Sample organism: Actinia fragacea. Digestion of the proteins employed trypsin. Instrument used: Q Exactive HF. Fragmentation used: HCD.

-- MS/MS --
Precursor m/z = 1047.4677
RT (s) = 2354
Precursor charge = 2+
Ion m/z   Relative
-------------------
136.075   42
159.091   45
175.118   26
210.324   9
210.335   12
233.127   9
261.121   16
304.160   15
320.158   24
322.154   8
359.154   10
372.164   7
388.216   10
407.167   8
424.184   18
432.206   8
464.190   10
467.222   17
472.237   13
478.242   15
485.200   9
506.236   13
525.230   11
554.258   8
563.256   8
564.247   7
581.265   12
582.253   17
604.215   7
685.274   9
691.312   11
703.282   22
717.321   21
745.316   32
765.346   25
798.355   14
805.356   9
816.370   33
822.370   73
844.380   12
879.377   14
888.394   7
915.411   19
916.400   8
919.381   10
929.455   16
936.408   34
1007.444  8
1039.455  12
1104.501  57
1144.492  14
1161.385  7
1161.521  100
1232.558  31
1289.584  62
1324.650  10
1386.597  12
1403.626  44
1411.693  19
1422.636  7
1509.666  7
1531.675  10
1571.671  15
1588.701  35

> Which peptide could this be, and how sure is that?
VGYWGQNGAGPANGPSNYER (99%)

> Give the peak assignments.
136.075: imm(Y)
159.091: imm(W)
175.118: y1
304.160: y2
320.158: b3
372.164: internal-WGQ
407.167: internal-GYW
464.190: internal-GYWG
467.222: y3
478.242: a4
506.236: b4
563.256: b5
581.265: y4
691.312: b6
765.346: y6
805.356: b7
822.370: y7
879.377: y17-NH3++
915.411: b9-H2O
919.381: y8-NH3
936.408: y8
1007.444: y9
1104.501: y10
1144.492: y11-NH3
1161.521: y11
1232.558: y12
1289.584: y13
1386.597: y14-NH3
1403.626: y14
1531.675: y15
1571.671: y16-NH3
1588.701: y16